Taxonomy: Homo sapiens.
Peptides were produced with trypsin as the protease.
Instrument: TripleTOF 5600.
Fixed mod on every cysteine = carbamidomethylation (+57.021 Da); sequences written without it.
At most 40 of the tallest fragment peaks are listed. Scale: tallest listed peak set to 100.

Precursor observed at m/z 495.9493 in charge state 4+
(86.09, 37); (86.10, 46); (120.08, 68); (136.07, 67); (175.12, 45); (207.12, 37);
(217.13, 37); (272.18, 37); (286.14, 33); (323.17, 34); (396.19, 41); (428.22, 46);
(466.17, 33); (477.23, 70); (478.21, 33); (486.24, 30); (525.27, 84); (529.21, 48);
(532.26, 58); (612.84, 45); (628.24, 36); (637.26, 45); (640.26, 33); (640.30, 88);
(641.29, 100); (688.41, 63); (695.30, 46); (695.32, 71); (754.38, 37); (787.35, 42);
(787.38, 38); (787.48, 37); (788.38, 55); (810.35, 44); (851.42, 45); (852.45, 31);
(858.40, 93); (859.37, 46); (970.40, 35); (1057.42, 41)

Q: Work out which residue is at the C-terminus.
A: Arginine, i.e. R.

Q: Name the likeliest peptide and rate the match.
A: ASFCLEDTSCDYGYHR, very strong, 99%

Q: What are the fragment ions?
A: Imm-L/I (86.09) | Imm-F (120.08) | Imm-Y (136.07) | y_1 (175.12) | b_4 (466.17) | y_8 2+ (529.21) | y_4 (532.26) | y_10-H2O 2+ (628.24) | y_15 3+ (637.26) | y_5 (695.32) | y_6 (810.35) | y_7 (970.40) | y_8 (1057.42)